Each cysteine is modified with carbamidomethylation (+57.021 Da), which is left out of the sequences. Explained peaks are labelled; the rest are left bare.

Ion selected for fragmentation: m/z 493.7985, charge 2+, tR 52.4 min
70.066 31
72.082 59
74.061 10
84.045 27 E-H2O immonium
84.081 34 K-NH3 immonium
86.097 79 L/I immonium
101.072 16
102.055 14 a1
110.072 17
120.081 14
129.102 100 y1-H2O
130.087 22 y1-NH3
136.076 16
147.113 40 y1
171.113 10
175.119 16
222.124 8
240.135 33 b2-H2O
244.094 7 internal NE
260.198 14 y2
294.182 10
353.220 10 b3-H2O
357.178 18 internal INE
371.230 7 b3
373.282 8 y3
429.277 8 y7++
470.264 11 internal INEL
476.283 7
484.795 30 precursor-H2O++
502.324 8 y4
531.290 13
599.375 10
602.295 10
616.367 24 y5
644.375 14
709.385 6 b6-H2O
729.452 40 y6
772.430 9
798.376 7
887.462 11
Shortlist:
#1 EKINELLK	0.90
Mods: none | Chemical formula: C44H79N11O14 | Explained intensity: 65% | Neutral mass: 985.582 Da

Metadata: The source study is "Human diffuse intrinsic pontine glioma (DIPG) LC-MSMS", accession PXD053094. This one is from Homo sapiens. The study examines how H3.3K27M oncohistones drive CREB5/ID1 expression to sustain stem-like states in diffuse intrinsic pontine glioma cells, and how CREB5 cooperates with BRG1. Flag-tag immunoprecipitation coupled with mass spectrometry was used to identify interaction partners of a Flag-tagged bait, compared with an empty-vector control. Sample conditions: material: anti-Flag immunoprecipitate from whole-cell lysate; extract: Flag affinity pull-down, SDS-PAGE gel bands. Digested with trypsin. For these measurements the instrument was Q Exactive HF and fragmentation was done by HCD.